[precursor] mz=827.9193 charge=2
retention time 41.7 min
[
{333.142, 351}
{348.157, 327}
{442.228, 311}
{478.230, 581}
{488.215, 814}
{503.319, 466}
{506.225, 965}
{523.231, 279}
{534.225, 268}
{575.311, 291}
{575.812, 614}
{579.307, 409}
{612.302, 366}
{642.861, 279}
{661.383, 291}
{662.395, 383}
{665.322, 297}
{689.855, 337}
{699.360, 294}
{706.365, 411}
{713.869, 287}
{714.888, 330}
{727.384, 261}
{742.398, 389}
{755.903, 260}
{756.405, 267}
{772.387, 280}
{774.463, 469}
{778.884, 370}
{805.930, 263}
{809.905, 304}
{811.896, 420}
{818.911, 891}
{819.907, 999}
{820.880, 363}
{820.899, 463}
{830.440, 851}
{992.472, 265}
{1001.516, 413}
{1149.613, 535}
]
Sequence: FEAGTPDYIGTTALAK - good
PTMs: none
Molecular formula: C75H115N17O25
Theoretical neutral mass: 1653.8250 Da
Mass error: -0.6 ppm
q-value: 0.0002
Order taken from the database: F1-E2, G4-T5, P6-Y8, G10-T11, T12-K16
Marked peaks:
506.23,b5
818.91,p-H2O++
488.22,b5-H2O
478.23,a5
1149.61,y11
774.46,y8
503.32,y5
689.86,y14++
348.16,b3
575.31,y11++
661.38,y7

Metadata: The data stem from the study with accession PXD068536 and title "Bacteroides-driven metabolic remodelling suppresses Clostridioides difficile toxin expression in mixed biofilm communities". Material from Phocaeicola dorei CL02T00C15 was analysed. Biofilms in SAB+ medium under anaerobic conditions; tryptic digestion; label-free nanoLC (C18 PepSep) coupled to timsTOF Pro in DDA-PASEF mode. The sample: strain: CL02T00C15; medium: SAB+ broth. Proteins were digested with trypsin. The mass spectrometer used for acquisition was timsTOF Pro.